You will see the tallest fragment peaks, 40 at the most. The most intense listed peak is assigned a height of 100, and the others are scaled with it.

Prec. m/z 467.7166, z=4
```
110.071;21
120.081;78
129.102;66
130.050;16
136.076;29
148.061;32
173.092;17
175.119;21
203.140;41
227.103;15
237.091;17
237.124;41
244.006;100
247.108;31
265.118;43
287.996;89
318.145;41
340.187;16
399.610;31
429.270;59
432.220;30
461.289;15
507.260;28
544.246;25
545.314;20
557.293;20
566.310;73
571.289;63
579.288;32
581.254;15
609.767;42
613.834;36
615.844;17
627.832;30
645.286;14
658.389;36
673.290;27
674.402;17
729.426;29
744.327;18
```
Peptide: GAFGHERYENGAFQER - probable, 90%
Precursor error: -1.3 ppm | Intensity explained: 20% | Bond coverage: 5 of 15 | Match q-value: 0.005 | Source protein: Thymidylate kinase (DTYMK, P23919) | Organism: Homo sapiens | Stretches of unproven order: G1-N10, Q14-E15
Fragment annotation:
110.071  immonium H
120.081  immonium F
136.076  immonium Y
175.119  y1
432.220  y3
579.288  y4
581.254  b10^2
609.767  b11^2
645.286  b12^2
Probable second peptide in the scan: SARNDEALRQLE, charge 3, m/z 467.91; its peaks: y1 148.061, b5 544.246, y5 658.389, b6 673.290, y6 729.426, b7 744.327

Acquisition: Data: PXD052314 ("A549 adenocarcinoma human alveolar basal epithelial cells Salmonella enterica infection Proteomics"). The study covers Escherichia coli and Homo sapiens. Experimental condition: strain: A549; material: cells. No protease step here; the peptides were measured undigested. The spectra come from Orbitrap Exploris 480, and fragmentation was by HCD.